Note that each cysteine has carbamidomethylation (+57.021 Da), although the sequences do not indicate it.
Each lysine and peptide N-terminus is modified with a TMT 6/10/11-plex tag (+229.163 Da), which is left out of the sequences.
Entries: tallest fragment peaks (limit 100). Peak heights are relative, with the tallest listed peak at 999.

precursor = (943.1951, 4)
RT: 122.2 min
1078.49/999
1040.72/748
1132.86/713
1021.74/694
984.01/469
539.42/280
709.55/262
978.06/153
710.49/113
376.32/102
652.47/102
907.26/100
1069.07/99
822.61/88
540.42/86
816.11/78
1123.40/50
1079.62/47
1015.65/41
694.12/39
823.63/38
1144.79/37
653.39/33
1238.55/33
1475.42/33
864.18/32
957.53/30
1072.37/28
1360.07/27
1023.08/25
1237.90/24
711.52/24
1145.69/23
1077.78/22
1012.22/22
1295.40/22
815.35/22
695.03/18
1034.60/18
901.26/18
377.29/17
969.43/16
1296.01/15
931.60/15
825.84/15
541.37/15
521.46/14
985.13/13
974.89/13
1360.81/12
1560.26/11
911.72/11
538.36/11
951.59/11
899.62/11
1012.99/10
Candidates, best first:
- SSTHGEAAAETDSRPADEDMWDETELGLYK [confident, 99%]
Molecular formula: C154[13C]8H247N39[15N]2O60S; Monoisotopic mass: 3768.7467 Da; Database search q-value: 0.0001; Organism: Homo sapiens
Peak identities:
- 376.32: y1
- 377.29: y1 13C
- 539.42: y2
- 540.42: y2 13C
- 652.47: y3
- 653.39: y3 13C
- 694.12: b12++
- 709.55: y4
- 710.49: y4 13C
- 822.61: y5
- 823.63: y5 13C
- 864.18: b15++
- 951.59: y6
- 1021.74: b18++
- 1144.79: b20++
- 1237.90: b21++
- 1295.40: b22++

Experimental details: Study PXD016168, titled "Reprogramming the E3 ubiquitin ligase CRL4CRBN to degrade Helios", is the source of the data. Sample species: Homo sapiens. Recorded for this sample: run type: fraction series; strain: Jurkat; material: cells; health: T-cell acute lymphoblastic leukemia cell line; time: 4 hours; tmt channels: vehicle (DMSO) x3, ALV1 1 µM, ALV2 1 µM; fraction: 14. The proteins underwent trypsin digestion. The mass spectrometer used was Orbitrap Fusion Lumos, with CID as the fragmentation method. The fragment scans are low resolution (about ±0.5 m/z).